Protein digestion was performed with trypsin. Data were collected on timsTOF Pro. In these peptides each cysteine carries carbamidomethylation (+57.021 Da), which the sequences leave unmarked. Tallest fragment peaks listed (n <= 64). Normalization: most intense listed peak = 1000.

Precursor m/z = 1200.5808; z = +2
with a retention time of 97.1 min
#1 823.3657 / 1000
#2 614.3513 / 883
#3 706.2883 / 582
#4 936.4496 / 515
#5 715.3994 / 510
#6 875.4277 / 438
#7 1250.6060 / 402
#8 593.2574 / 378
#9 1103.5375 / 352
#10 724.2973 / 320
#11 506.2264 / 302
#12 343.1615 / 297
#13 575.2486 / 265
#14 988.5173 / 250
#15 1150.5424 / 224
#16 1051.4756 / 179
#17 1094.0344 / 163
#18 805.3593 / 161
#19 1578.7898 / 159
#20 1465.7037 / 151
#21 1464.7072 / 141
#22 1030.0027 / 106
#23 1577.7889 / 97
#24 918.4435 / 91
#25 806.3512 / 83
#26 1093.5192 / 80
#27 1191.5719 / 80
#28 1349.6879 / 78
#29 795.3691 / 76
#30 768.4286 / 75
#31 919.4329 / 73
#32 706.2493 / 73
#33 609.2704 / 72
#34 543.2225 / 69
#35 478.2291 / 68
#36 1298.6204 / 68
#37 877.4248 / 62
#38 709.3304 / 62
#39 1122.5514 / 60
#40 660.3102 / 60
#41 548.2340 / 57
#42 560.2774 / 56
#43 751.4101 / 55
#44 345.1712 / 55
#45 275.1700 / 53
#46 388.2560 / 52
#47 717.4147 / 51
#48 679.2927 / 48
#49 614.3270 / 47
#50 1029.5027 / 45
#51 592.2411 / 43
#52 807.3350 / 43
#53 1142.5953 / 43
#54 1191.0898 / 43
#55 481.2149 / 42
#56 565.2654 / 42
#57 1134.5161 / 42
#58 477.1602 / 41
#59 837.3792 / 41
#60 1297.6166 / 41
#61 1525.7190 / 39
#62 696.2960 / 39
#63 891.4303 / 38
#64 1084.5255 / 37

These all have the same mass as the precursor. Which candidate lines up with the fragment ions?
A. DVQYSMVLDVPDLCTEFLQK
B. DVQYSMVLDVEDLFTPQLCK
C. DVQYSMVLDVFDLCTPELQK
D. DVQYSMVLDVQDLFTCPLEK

Option C, DVQYSMVLDVFDLCTPELQK.

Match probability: 99%
Peak annotations:
m/z 275.1700: y2
m/z 343.1615: b3
m/z 388.2560: y3
m/z 478.2291: a4
m/z 481.2149: internal YSMV
m/z 506.2264: b4
m/z 565.2654: a5
m/z 575.2486: b5-H2O
m/z 593.2574: b5
m/z 614.3513: y5
m/z 706.2883: b6-H2O
m/z 715.3994: y6
m/z 724.2973: b6
m/z 795.3691: a7
m/z 805.3593: b7-H2O
m/z 823.3657: b7
m/z 875.4277: y7
m/z 918.4435: b8-H2O
m/z 919.4329: b8-NH3
m/z 936.4496: b8
m/z 988.5173: y8
m/z 1029.5027: y17++
m/z 1030.0027: y17++ M+1
m/z 1051.4756: b9
m/z 1084.5255: y18-H2O++
m/z 1093.5192: y18++
m/z 1103.5375: y9
m/z 1122.5514: a10
m/z 1150.5424: b10
m/z 1191.5719: parent-H2O++
m/z 1250.6060: y10
m/z 1297.6166: b11
m/z 1349.6879: y11
m/z 1464.7072: y12
m/z 1465.7037: y12 M+1
m/z 1525.7190: b13
m/z 1577.7889: y13
m/z 1578.7898: y13 M+1